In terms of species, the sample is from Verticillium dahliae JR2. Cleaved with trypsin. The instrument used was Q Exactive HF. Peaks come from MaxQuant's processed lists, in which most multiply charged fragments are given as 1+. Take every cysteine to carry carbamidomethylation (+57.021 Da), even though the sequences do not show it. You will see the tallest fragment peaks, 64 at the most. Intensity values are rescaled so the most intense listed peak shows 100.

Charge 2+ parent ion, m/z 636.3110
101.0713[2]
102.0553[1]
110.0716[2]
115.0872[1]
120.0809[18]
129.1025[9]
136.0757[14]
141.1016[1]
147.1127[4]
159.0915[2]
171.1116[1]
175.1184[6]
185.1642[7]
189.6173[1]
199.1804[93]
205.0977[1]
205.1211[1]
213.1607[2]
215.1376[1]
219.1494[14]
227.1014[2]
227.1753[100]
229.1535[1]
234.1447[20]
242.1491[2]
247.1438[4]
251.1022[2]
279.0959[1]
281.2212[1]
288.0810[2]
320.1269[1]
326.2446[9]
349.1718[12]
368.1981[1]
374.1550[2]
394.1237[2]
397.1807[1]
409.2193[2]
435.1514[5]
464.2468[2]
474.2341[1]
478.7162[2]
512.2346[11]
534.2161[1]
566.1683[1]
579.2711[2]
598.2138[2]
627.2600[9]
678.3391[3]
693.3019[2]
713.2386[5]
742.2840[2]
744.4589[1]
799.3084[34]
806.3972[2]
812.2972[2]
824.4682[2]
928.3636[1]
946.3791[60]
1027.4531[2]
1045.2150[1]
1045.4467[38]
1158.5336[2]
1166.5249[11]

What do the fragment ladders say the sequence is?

For precursor m/z 636.3110 and charge 2+: neutral mass 1270.607 Da.

For the y series, read from the C-terminus and start from water plus a proton (19.018):
y1 147.1127: +128.0949 = K
y2 234.1447: +87.0320 = S
y3 349.1718: +115.0271 = D
y4 512.2346: +163.0628 = Y
y5 627.2600: +115.0254 = D
y6 742.2840: +115.0240 = D
y7 799.3084: +57.0244 = G
y8 946.3791: +147.0707 = F
y9 1045.4467: +99.0676 = V
y10 1158.5336: +113.0869 = L/I
Interval from the last y ion to the full peptide (MH+): 113.08 = L/I

b series, read from the N-terminus, beginning at a proton (1.007):
b2 227.1753: +226.1680 = a gap consistent with L/I + L/I
b3 326.2446: +99.0693 = V

It matches LLVFGDDYDSK, which is 1270.608 Da by calculation. Telling L from I takes more than these masses.

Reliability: 99%
What each peak is: 227.1753 (b2+), 199.1804 (a2+), 946.3791 (y8+), 1045.4467 (y9+), 799.3084 (y7+), 234.1447 (y2+), 120.0809 (imm(F)), 219.1494 (int(VF-CO)), 136.0757 (imm(Y)), 349.1718 (y3+), 512.2346 (y4+), 129.1025 (y1-H2O+), 627.2600 (y5+), 326.2446 (b3+), 185.1642 (int(LV-CO)), 435.1514 (int(FGDD)), 247.1438 (int(VF)), 147.1127 (y1+), 288.0810 (int(GDD)), 213.1607 (int(LV)), 742.2840 (y6+), 1158.5336 (y10+), 251.1022 (int(DY-CO)), 394.1237 (int(DDY)), 928.3636 (y8-H2O+), 205.0977 (int(FG)), 279.0959 (int(DY))